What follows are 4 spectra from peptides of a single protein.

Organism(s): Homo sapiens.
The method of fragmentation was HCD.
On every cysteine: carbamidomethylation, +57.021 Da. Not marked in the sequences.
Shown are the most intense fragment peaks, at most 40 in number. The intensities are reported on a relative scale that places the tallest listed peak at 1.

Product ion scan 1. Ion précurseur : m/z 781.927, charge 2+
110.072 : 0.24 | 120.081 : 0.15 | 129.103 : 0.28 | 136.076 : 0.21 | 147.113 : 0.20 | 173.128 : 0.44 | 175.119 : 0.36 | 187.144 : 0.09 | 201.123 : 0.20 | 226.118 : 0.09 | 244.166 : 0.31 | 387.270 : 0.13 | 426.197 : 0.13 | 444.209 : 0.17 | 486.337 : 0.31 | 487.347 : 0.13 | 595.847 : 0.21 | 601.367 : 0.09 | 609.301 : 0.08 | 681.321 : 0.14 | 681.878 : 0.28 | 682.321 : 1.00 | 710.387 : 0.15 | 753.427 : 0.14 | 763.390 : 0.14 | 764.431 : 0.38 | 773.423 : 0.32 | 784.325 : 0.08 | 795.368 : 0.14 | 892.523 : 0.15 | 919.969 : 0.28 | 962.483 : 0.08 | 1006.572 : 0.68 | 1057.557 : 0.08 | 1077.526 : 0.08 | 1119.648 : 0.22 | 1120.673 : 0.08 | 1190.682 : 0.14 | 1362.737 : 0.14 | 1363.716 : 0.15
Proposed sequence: SLGDAINKYDVVIR
P(correct): 99%
Alternatives: none close
Matched peaks:
  175.119 y(1)
  387.270 y(3)
  486.337 y(4)
  601.367 y(5)
  764.431 y(6)
  892.523 y(7)
  1006.572 y(8)
  1119.648 y(9)
  1190.682 y(10)
  595.847 y(10)²⁺
  1362.737 y(12)
  681.878 y(12)²⁺
  201.123 b(2)
  444.209 b(5)
  962.483 b(9)
  1077.526 b(10)
  426.197 b(5)-H2O
  173.128 a(2)
  773.423 parent-NH3²⁺
  136.076 immonium Y

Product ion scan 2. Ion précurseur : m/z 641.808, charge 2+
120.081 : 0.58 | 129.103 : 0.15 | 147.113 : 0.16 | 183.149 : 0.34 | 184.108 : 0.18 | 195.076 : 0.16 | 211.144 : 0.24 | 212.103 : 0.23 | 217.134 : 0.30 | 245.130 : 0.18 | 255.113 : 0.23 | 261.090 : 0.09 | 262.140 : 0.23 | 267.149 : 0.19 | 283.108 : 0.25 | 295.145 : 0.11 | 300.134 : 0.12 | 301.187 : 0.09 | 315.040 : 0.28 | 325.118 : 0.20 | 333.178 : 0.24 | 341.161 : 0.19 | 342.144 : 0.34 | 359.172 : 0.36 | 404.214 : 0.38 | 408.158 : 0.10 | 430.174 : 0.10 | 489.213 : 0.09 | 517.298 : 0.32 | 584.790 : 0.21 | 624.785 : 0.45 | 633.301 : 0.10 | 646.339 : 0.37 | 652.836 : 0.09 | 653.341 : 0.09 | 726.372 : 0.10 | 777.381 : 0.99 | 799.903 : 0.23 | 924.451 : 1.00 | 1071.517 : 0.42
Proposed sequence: NPFFMEIAADK
P(correct): 99%
Alternatives: none close
Matched peaks:
  147.113 y(1)
  262.140 y(2)
  333.178 y(3)
  404.214 y(4)
  517.298 y(5)
  646.339 y(6)
  777.381 y(7)
  924.451 y(8)
  1071.517 y(9)
  584.790 y(10)²⁺
  212.103 b(2)
  359.172 b(3)
  129.103 y(1)-H2O
  195.076 b(2)-NH3
  341.161 b(3)-H2O
  342.144 b(3)-NH3
  489.213 b(4)-NH3
  184.108 a(2)
  633.301 parent-NH3²⁺
  217.134 internal PF-CO
  245.130 internal PF
  261.090 internal ME
  267.149 internal FF-CO
  295.145 internal FF
  408.158 internal FME
  120.081 immonium F

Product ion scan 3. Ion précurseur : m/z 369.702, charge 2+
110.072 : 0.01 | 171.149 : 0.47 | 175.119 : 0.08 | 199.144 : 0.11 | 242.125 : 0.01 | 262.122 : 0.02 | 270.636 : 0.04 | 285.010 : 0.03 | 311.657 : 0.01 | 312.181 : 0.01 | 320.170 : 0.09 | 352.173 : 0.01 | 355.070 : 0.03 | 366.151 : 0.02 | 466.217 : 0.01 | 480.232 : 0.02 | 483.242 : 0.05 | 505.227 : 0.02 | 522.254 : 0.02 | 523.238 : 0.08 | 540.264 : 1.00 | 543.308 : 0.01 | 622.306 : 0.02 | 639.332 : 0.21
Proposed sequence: VVGNGHR
P(correct): 99%
Alternatives: none close
Matched peaks:
  175.119 y(1)
  312.181 y(2)
  483.242 y(4)
  242.125 y(4)²⁺
  540.264 y(5)
  270.636 y(5)²⁺
  639.332 y(6)
  320.170 y(6)²⁺
  199.144 b(2)
  352.173 y(3)-NH3
  466.217 y(4)-NH3
  523.238 y(5)-NH3
  262.122 y(5)-NH3²⁺
  622.306 y(6)-NH3
  311.657 y(6)-NH3²⁺
  171.149 a(2)
  366.151 internal GNGH
  110.072 immonium H

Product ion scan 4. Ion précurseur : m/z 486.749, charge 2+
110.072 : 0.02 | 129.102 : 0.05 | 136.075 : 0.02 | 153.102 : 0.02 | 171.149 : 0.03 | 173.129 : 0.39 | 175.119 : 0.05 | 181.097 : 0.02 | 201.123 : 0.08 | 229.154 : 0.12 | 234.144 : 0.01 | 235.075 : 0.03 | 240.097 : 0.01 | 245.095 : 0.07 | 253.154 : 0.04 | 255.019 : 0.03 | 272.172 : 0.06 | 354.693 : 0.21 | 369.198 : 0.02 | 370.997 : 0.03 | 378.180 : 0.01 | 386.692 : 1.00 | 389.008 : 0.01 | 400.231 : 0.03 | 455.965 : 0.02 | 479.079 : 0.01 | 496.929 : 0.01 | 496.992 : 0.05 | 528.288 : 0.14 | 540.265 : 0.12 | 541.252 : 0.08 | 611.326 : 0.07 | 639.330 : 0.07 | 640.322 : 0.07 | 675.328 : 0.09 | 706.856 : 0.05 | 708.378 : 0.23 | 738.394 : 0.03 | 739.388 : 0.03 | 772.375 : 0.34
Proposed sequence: SLPM(ox)QQPR
P(correct): 99%
Alternatives: none close
Matched peaks:
  175.119 y(1)
  272.172 y(2)
  400.231 y(3)
  528.288 y(4)
  675.328 y(5)
  772.375 y(6)
  386.692 y(6)²⁺
  201.123 b(2)
  611.326 y(5)-CH4SO
  708.378 y(6)-CH4SO
  354.693 y(6)-CH4SO²⁺
  378.180 y(6)-NH3²⁺
  173.129 a(2)
  245.095 internal PM(ox)

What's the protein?
CMP-N-acetylneuraminate-beta-galactosamide-alpha-2,3-sialyltransferase 4 (ST3GAL4, Q11206).

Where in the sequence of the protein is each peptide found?
VVGNGHR (122-128), SLGDAINKYDVVIR (133-146), NPFFMEIAADK (233-243), SLPMQQPR (246-253).

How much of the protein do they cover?
40 of 333 amino acid residues (12%).